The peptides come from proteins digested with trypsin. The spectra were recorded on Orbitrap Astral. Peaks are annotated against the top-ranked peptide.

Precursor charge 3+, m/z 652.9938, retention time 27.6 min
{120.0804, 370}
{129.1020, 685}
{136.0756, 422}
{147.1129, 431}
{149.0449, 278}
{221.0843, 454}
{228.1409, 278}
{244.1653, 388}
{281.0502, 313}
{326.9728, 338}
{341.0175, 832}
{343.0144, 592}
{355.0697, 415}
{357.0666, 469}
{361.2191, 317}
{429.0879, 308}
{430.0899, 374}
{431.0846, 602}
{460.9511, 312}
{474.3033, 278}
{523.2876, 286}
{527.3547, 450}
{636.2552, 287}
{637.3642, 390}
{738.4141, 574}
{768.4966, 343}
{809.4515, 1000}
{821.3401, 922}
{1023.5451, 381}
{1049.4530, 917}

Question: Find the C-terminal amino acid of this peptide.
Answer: Arginine, i.e. R.

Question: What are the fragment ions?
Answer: 136.08 is imm. Y, 361.22 is y3, 474.30 is y4, 637.36 is y5, 738.41 is y6, 809.45 is y7, 821.34 is b7, 1023.55 is y9, 1049.45 is b9

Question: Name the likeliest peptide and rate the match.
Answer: ARYEDEGIDVATYLSVR
How sure: 99%